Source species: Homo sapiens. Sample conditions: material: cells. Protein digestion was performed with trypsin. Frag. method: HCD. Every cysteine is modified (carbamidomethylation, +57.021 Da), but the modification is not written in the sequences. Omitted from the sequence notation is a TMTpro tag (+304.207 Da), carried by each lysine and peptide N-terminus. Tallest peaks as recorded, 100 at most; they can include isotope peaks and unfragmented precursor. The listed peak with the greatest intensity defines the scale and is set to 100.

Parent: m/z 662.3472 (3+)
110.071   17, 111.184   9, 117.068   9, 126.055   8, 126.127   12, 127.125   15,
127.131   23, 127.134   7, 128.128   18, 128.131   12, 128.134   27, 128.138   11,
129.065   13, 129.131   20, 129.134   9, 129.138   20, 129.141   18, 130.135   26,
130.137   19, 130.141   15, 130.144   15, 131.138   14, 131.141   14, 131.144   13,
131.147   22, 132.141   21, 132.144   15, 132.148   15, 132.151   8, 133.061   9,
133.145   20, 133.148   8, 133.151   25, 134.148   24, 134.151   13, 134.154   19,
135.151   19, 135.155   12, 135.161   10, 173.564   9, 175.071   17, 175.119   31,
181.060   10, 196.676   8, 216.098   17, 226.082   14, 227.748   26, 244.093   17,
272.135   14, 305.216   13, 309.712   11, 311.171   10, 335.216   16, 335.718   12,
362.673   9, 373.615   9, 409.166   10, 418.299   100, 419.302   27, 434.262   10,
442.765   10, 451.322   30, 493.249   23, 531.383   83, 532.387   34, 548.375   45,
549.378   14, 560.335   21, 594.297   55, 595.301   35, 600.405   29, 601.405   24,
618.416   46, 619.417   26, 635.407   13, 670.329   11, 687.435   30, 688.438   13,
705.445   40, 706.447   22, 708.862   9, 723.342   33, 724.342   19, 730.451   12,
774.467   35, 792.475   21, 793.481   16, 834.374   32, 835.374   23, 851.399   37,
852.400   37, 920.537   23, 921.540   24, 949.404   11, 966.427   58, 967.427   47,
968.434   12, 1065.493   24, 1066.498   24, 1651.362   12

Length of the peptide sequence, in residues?
Residues: 15.

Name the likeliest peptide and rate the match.
LISSSQVDQETGFNR
P(correct): 99%

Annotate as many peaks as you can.
175.119	y1
493.249	y4
594.297	y5
723.342	y6
851.399	y7
966.427	y8
1065.493	y9
418.299	b1
531.383	b2
618.416	b3
705.445	b4
792.475	b5
920.537	b6
272.135	y2-NH3
834.374	y7-NH3
949.404	y8-NH3
600.405	b3-H2O
687.435	b4-H2O
774.467	b5-H2O
175.071	internal SS
216.098	internal SQ
244.093	internal DQ
305.216	tag ion
126.127	tag reporter
127.125	tag reporter
127.131	tag reporter
127.134	tag reporter
128.128	tag reporter
128.131	tag reporter
128.134	tag reporter
128.138	tag reporter
129.131	tag reporter
129.134	tag reporter
129.138	tag reporter
129.141	tag reporter
130.135	tag reporter
130.137	tag reporter
130.141	tag reporter
130.144	tag reporter
131.138	tag reporter
131.141	tag reporter
131.144	tag reporter
131.147	tag reporter
132.141	tag reporter
132.144	tag reporter
132.148	tag reporter
132.151	tag reporter
133.145	tag reporter
133.148	tag reporter
133.151	tag reporter
134.148	tag reporter
134.151	tag reporter
134.154	tag reporter
135.151	tag reporter
135.155	tag reporter
135.161	tag reporter
419.302	b1 iso1
532.387	b2 iso1
595.301	y5 iso1
619.417	b3 iso1
688.438	b4-H2O iso1
706.447	b4 iso1
724.342	y6 iso1
793.481	b5 iso1
835.374	y7-NH3 iso1
852.400	y7 iso1
921.540	b6 iso1
967.427	y8 iso1
968.434	y8 iso2
1066.498	y9 iso1

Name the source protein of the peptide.
E3 ubiquitin-protein ligase Praja-2 (PJA2, O43164), residues 321 to 335.

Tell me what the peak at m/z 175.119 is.
m/z 175.119 is due to y1, that is, the last residue (R), charge 1+.